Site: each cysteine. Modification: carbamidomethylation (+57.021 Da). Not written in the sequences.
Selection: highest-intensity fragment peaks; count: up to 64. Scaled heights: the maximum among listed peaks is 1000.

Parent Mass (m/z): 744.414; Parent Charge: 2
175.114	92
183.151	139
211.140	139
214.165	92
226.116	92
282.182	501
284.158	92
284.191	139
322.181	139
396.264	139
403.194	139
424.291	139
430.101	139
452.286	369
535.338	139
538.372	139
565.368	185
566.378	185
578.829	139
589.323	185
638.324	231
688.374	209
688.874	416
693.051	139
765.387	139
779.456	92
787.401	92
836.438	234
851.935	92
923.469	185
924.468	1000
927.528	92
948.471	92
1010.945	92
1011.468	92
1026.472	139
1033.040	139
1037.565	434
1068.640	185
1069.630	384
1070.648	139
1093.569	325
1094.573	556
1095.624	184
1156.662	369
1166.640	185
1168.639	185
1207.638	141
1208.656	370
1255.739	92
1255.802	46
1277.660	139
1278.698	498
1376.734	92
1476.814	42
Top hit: LPALGISAQSLDFR (prob. 0.98)
Modified residues: none
Intensity explained: 25%
Backbone bonds with an ion: 8 of 13
Order taken from the database: L1-P2, Q9-D12, F13-R14
Labelled peaks: 282.18 is b3; 452.29 is b5; 1093.57 is y10; 836.44 is y7; 565.37 is b6; 923.47 is y8; 1166.64 is b12; 1277.66 is y12; 183.15 is a2; 211.14 is b2; 322.18 is y2; 424.29 is a5; 765.39 is y6

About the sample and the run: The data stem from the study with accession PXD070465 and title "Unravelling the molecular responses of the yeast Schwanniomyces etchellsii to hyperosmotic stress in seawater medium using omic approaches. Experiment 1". Schwanniomyces etchellsii was grown in freshwater-based (YPD) or seawater-based (SW-YPD) medium and sampled at different growth stages. Proteomes were compared to find molecular features behind its halotolerance. Recorded for this sample: organism: Schwanniomyces etchellsii; strain: CECT 11406; material: yeast cells. Digested with trypsin. Tandem mass spectra were obtained on TripleTOF 6600+.